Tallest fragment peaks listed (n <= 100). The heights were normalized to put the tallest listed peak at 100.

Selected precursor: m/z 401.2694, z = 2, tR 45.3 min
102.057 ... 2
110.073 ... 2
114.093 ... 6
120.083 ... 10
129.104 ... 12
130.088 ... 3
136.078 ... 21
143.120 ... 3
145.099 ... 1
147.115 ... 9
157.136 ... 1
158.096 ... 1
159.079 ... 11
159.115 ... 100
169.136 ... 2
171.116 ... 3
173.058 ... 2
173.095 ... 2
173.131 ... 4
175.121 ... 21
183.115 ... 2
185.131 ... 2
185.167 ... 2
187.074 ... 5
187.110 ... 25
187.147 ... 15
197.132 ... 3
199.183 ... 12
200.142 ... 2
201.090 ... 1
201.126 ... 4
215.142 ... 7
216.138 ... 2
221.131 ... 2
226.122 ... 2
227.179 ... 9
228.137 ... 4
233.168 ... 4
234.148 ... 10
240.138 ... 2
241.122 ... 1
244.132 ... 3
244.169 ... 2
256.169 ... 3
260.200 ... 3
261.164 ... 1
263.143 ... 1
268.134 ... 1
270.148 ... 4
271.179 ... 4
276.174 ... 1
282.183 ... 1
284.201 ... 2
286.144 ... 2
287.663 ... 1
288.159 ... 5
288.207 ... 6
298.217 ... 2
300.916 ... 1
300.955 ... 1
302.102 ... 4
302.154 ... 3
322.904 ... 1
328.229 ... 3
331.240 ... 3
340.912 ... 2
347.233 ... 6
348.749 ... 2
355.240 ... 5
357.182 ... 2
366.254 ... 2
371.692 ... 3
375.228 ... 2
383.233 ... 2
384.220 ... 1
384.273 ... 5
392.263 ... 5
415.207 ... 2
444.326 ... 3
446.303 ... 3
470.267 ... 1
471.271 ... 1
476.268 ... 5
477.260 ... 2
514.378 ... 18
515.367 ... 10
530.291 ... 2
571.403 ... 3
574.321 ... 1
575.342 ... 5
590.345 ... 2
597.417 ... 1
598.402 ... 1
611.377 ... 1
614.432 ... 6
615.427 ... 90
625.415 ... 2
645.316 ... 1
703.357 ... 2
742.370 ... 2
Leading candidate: SVTILIR
Est. probability: 70%
Runners-up: anything else 30%
Peak identities: 159.115 [a2], 615.427 [y5], 187.110 [b2], 175.121 [y1], 514.378 [y4], 187.147 [TI-CO internal], 199.183 [IL-CO internal], 227.179 [IL internal], 215.142 [TI internal], 288.207 [y2], 288.159 [b3], 392.263 [parent-H2O++], 271.179 [y2-NH3], 270.148 [b3-H2O], 173.131 [VT-CO internal], 201.126 [VT internal], 328.229 [TIL internal], 197.132 [TI-H2O internal], 348.749 [y6-H2O++], 383.233 [b4-H2O], 183.115 [VT-H2O internal], 597.417 [y5-H2O], 158.096 [y1-NH3], 598.402 [y5-NH3]

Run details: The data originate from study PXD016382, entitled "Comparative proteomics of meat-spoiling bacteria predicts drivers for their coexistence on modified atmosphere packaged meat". The sample: material: bacterial cells; medium: meat simulation medium; time: exponential growth phase. Protease for the digest: trypsin. Instrument: Q Exactive HF-X; fragmentation: HCD.